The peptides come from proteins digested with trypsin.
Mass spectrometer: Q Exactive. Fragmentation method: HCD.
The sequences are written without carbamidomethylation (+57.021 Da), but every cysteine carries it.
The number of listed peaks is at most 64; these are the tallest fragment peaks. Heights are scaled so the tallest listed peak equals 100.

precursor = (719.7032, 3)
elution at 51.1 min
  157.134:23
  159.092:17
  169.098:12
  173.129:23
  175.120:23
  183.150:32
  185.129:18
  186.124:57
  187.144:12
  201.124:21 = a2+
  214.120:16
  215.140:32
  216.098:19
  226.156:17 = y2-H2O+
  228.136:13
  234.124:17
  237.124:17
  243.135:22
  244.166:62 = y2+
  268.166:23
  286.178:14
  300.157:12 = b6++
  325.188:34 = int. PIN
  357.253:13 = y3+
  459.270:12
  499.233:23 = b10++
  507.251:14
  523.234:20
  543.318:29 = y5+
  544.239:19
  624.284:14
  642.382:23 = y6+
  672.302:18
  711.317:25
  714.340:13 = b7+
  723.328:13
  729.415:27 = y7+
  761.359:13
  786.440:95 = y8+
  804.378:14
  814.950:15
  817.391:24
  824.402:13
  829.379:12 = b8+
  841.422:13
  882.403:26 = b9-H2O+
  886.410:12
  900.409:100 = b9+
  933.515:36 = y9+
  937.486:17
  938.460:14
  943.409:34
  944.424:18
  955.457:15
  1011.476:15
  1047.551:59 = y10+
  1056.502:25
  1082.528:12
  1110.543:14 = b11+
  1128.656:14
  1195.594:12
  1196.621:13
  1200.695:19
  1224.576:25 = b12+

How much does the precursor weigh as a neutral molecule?
M = (m/z − 1.00728) × 3 = 2156.088 Da.

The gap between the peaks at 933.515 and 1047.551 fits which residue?
The step is 114.036; asparagine (N) has residue mass 114.043 and matches it.

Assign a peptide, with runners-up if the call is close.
{"LDQGKGDDAPINFGSVGELPK": 0.90}

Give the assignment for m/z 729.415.
It is y7+ at m/z 729.415: the last 7 residues (SVGELPK), charge 1+.

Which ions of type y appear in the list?
y2, y3, y5, y6, y7, y8, y9 and y10.